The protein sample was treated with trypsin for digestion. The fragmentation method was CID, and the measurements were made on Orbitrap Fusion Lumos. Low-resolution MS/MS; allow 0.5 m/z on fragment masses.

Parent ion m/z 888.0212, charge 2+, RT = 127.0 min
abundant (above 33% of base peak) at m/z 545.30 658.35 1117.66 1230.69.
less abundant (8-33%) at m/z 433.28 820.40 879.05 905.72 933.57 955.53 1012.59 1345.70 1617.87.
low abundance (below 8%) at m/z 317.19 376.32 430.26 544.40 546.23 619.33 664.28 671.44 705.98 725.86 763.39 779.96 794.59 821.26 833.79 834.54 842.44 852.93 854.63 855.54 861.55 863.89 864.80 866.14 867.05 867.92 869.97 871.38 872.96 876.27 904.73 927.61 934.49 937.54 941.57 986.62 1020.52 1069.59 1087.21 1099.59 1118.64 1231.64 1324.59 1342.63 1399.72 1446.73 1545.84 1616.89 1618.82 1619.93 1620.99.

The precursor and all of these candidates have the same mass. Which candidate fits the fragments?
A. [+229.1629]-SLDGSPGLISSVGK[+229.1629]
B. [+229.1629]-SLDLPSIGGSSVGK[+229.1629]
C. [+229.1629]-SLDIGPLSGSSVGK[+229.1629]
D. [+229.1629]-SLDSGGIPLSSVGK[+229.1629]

Choice B, [+229.1629]-SLDLPSIGGSSVGK[+229.1629].

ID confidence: 99%
Assigned peaks: 376.32 (y1 +K[+229.1629]) | 433.28 (y2 +G) | 619.33 (y4 +SV) | 763.39 (y6 +GS) | 820.40 (y7 +G) | 933.57 (y8 +I) | 1020.52 (y9 +S) | 1117.66 (y10 +P) | 1230.69 (y11 +L) | 1345.70 (y12 +D) | 317.19 (b1 +[+229.1629]-S) | 430.26 (b2 +L) | 545.30 (b3 +D) | 658.35 (b4 +L) | 842.44 (b6 +PS) | 955.53 (b7 +I) | 1012.59 (b8 +G) | 1069.59 (b9 +G) | 1342.63 (b12 +SSV) | 1399.72 (b13 +G) | 1099.59 (y10-H2O) | 937.54 (b7-H2O) | 927.61 (a7) | 879.05 (parent-H2O²⁺) | 546.23 (b3+i) | 821.26 (y7+i) | 934.49 (y8+i) | 1118.64 (y10+i) | 1231.64 (y11+i)